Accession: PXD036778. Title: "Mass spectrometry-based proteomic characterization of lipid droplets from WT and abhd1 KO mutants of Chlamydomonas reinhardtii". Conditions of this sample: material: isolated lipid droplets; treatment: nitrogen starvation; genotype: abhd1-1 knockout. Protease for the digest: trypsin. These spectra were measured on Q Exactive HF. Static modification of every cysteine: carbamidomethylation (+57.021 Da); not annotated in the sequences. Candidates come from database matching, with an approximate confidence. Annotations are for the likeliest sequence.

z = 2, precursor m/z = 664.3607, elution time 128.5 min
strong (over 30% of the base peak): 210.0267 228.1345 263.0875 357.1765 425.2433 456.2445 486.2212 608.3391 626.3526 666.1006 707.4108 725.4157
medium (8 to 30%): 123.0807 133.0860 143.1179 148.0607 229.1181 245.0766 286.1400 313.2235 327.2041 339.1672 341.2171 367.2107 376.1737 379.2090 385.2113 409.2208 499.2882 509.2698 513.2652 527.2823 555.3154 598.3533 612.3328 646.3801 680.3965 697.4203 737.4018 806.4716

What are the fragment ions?
y(1) +E at 148.0607; y(2) +D at 263.0875; y(3) +L at 376.1737; b(3) +GLG at 228.1345; b(4) +L at 341.2171; b(6) +GE at 527.2823; b(7) +V at 626.3526; b(8) +V at 725.4157; y(2)-H2O at 245.0766; y(4)-H2O at 486.2212; b(6)-H2O at 509.2698; b(7)-H2O at 608.3391; b(8)-H2O at 707.4108; b(9)-H2O at 806.4716; a(2) at 143.1179; a(4) at 313.2235; a(6) at 499.2882; a(7) at 598.3533; a(8) at 697.4203; EV internal at 229.1181; GEV internal at 286.1400; VVQ internal at 327.2041; QLD internal at 357.1765; GEVV internal at 385.2113; VQLD internal at 456.2445

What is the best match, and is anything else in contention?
{"GLGLGEVVVQLDE": "firm"}